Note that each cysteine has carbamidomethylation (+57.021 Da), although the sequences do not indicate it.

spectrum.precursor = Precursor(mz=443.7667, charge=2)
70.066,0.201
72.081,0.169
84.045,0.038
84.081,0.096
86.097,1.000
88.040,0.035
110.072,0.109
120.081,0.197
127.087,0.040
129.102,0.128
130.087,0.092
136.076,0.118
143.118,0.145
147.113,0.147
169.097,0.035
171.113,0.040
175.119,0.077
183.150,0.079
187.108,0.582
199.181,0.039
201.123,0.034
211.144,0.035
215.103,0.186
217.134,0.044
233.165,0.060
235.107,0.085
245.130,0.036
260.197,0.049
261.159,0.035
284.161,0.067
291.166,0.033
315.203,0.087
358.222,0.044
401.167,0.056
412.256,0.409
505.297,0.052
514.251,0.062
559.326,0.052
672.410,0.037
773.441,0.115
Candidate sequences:
1. LDGVELIK | 70%
2. another sequence or form | 30%
Neutral mass: 885.519 Da
Identified fragments: 72.081 immonium V, 84.045 immonium E-H2O, 84.081 immonium K-NH3, 86.097 immonium L/I, 88.040 immonium D, 129.102 y1-H2O, 130.087 y1-NH3, 147.113 y1, 201.123 a2, 260.197 y2, 401.167 DGVE internal, 514.251 b5, 773.441 y7

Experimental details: Organisms in this study: Caenorhabditis elegans and Homo sapiens. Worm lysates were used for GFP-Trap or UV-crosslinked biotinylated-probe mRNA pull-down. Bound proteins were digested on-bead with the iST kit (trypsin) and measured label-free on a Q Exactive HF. The digesting enzyme was trypsin. Fragmentation was carried out by HCD, with Q Exactive HF as the instrument.